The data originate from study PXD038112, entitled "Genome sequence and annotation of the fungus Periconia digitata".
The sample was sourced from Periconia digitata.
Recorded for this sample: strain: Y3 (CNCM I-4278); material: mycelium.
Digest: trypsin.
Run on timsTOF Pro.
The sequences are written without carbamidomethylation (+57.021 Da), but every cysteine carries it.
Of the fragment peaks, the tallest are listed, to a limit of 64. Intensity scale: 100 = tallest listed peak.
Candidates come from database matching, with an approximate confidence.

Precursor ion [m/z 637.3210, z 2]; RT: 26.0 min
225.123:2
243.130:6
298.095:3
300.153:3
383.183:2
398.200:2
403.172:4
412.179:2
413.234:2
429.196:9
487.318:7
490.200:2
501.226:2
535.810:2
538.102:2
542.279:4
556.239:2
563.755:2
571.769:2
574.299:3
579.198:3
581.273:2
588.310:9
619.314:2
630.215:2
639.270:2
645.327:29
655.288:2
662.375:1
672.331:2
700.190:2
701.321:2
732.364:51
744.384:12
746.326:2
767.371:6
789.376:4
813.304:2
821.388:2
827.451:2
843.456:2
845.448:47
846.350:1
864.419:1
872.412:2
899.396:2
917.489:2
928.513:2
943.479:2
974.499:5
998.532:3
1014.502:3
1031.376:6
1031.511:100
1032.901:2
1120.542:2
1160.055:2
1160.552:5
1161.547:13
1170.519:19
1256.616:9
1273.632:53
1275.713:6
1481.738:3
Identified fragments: 225.123 -> b(2)-18; 243.130 -> b(2); 300.153 -> b(3); 429.196 -> b(4); 542.279 -> b(5); 571.769 -> y(11)-18^2; 588.310 -> y(5); 645.327 -> y(6); 732.364 -> y(7); 845.448 -> y(8); 872.412 -> b(8); 1031.511 -> y(10); 1160.552 -> y(11); 1273.632 -> prec
Leading candidate: LEGELSGWASPK - 0.99
Precursor error: -5.9 ppm
Explained intensity: 66%
Cleavages seen: 8 of 11
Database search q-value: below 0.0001
Observed mass: 1272.627 Da